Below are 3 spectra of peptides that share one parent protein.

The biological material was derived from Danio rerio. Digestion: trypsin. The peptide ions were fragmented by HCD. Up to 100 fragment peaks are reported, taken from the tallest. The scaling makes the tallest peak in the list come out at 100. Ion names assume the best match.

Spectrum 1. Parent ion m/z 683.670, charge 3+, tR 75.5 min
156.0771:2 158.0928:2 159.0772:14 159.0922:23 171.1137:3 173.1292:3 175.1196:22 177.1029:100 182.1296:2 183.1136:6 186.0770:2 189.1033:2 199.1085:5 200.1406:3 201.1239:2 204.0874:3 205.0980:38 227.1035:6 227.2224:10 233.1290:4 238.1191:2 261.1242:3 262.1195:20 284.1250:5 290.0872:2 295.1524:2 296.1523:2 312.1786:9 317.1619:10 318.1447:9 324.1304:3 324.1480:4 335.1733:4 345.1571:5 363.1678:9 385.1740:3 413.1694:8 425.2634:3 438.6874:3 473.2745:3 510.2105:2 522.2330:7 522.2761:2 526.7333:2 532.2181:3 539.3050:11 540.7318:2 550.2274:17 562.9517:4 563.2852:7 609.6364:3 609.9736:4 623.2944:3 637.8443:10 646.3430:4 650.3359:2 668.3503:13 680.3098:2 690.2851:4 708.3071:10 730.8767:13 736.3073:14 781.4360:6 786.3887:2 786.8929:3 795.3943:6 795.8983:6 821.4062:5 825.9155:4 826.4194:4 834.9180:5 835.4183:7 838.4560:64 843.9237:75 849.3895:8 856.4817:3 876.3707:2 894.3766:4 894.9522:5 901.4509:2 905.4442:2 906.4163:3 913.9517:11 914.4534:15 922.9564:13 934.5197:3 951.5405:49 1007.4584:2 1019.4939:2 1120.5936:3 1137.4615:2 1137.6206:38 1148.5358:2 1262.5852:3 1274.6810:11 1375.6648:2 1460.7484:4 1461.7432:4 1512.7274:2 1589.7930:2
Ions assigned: y1 at 175.1196, y2 at 312.1786, y3 at 425.2634, y4 at 539.3050, y5 at 668.3503, y6 at 781.4360, y7 at 838.4560, y8 at 951.5405, y9 at 1137.6206, y10 at 1274.6810, y10^2+ at 637.8443, y12 at 1460.7484, y12^2+ at 730.8767, y13 at 1589.7930, y13^2+ at 795.3943, y14^2+ at 843.9237, y16^2+ at 922.9564, b2 at 205.0980, b3 at 262.1195, b4 at 363.1678, y1-NH3 at 158.0928, y2-NH3 at 295.1524, y4-NH3 at 522.2761, y5-H2O at 650.3359, y8-NH3 at 934.5197, y9-NH3 at 1120.5936, y13-H2O^2+ at 786.3887, y14-H2O^2+ at 834.9180, y14-NH3^2+ at 835.4183, y16-H2O^2+ at 913.9517, y16-NH3^2+ at 914.4534, b4-H2O at 345.1571, b9-H2O at 894.3766, b10-H2O^2+ at 540.7318, a2 at 177.1029, a4 at 335.1733, int. GT at 159.0772, int. LG at 171.1137, int. TP at 199.1085, int. PE at 227.1035, int. PEG at 284.1250, int. HW-CO at 296.1523, int. GEH at 324.1304, int. HW at 324.1480, int. GTPE at 385.1740, int. PEGE at 413.1694, int. GEHW at 510.2105, int. PEGEH at 550.2274, int. PEGEHW at 736.3073, imm. W at 159.0922, y13-H2O^2+ isotope at 786.8929, y13^2+ isotope at 795.8983, y12 isotope at 1461.7432
Best hit: GFGTPEGEHWLGLENIHR (firm)

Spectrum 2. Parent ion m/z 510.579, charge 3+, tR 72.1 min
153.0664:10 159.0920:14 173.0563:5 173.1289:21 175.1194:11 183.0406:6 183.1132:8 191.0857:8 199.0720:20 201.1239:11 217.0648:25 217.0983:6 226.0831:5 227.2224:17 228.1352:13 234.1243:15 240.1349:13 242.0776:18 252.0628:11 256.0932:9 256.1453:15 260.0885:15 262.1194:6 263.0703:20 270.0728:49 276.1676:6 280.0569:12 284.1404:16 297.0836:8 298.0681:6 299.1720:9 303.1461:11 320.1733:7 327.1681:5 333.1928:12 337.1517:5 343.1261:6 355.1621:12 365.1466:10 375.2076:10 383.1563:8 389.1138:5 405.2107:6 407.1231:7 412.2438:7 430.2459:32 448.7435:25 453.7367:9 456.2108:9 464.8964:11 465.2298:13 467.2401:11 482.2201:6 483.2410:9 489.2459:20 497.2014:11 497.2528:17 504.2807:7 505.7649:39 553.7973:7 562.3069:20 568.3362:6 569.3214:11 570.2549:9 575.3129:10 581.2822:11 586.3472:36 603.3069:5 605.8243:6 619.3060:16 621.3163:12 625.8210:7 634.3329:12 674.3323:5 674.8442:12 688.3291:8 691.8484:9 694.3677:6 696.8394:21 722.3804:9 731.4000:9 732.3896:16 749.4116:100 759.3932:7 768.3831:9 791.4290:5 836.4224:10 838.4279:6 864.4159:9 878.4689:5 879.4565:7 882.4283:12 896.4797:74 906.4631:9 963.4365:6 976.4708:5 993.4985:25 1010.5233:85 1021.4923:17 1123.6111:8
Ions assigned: y2 at 333.1928, y3 at 430.2459, y4 at 586.3472, y5 at 749.4116, y5^2+ at 375.2076, y6 at 896.4797, y6^2+ at 448.7435, y7 at 1010.5233, y7^2+ at 505.7649, y8 at 1123.6111, y8^2+ at 562.3069, y9^2+ at 605.8243, y10^2+ at 634.3329, y11^2+ at 691.8484, b2 at 263.0703, b4 at 407.1231, y4-H2O at 568.3362, y4-NH3 at 569.3214, y5-NH3 at 732.3896, y6-NH3 at 879.4565, y7-NH3 at 993.4985, y7-NH3^2+ at 497.2528, y8-NH3^2+ at 553.7973, y10-NH3^2+ at 625.8210, b2-CH4SO at 199.0720, b3-CH4SO at 256.0932, b4-CH4SO at 343.1261, b4-H2O at 389.1138, b5-CH4SO at 456.2108, b6-CH4SO at 570.2549, prec-CH4SO^3+ at 489.2459, int. DG at 173.0563, int. SL-CO at 173.1289, int. SL-H2O at 183.1132, int. SL at 201.1239, int. LN at 228.1352, int. NF-CO at 234.1243, int. DGS-H2O at 242.0776, int. PW-CO at 256.1453, int. DGS at 260.0885, int. NF at 262.1194, int. PW at 284.1404, int. YR at 320.1733, int. FYR at 467.2401, int. NFYR at 581.2822, int. YRPW at 603.3069, imm. W at 159.0920
Best hit: M(ox)DGSLNFYRPWK (firm)

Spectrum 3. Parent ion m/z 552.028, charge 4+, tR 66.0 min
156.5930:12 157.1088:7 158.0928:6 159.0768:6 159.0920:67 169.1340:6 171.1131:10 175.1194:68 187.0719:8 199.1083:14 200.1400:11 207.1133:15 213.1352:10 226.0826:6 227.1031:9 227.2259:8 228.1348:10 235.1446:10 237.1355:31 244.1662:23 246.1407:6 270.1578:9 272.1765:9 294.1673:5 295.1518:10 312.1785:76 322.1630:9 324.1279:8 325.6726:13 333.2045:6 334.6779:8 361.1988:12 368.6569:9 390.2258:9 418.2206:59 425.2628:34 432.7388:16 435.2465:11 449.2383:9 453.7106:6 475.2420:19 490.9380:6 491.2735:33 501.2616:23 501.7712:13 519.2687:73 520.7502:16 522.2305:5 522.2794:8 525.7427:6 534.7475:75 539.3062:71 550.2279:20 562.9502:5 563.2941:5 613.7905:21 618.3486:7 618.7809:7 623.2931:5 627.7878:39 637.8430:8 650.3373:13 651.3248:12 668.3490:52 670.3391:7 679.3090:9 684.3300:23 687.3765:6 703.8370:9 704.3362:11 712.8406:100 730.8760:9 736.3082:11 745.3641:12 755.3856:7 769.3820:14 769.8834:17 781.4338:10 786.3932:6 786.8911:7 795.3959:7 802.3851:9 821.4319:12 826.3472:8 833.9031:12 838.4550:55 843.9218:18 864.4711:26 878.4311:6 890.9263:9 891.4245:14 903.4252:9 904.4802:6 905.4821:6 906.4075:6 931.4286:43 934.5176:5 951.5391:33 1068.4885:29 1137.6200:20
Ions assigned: y1 at 175.1194, y2 at 312.1785, y2^2+ at 156.5930, y3 at 425.2628, y3^2+ at 213.1352, y4 at 539.3062, y4^2+ at 270.1578, y5 at 668.3490, y5^2+ at 334.6779, y6 at 781.4338, y7 at 838.4550, y8 at 951.5391, y9 at 1137.6200, y10^2+ at 637.8430, y12^2+ at 730.8760, y13^2+ at 795.3959, y14^2+ at 843.9218, y14^3+ at 562.9502, b3 at 361.1988, b4 at 418.2206, b5 at 519.2687, b7 at 745.3641, b8 at 802.3851, b9 at 931.4286, b10 at 1068.4885, b10^2+ at 534.7475, b11^2+ at 627.7878, b12^2+ at 684.3300, b13^2+ at 712.8406, b14^2+ at 769.3820, b15^2+ at 833.9031, b16^2+ at 890.9263, y1-H2O at 157.1088, y1-NH3 at 158.0928, y2-H2O at 294.1673, y2-NH3 at 295.1518, y4-NH3 at 522.2794, y5-H2O at 650.3373, y5-NH3 at 651.3248, y5-H2O^2+ at 325.6726, y7-NH3 at 821.4319, y8-NH3 at 934.5176, y13-H2O^2+ at 786.3932, b5-H2O at 501.2616, b10-H2O^2+ at 525.7427, b11-H2O^2+ at 618.7809, b13-H2O^2+ at 703.8370, a3 at 333.2045, a4 at 390.2258, a5 at 491.2735, int. GT at 159.0768, int. LG at 171.1131, int. EG at 187.0719, int. TP at 199.1083, int. NI-CO at 200.1400, int. PE at 227.1031, int. NI at 228.1348, int. PEGEH at 550.2279, int. PEGEHW at 736.3082, imm. W at 159.0920, b13-H2O^2+ isotope at 704.3362, b14^2+ isotope at 769.8834, y13-H2O^2+ isotope at 786.8911, b16^2+ isotope at 891.4245
Best hit: RGFGTPEGEHWLGLENIHR (good)

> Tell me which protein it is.
Microfibril-associated glycoprotein 4-like (LOC100334800, A0A2R8PYX8).

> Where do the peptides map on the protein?
MDGSLNFYRPWK (79-90), RGFGTPEGEHWLGLENIHR (94-112), GFGTPEGEHWLGLENIHR (95-112).

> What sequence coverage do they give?
They account for 31 of the protein's 246 residues (13%).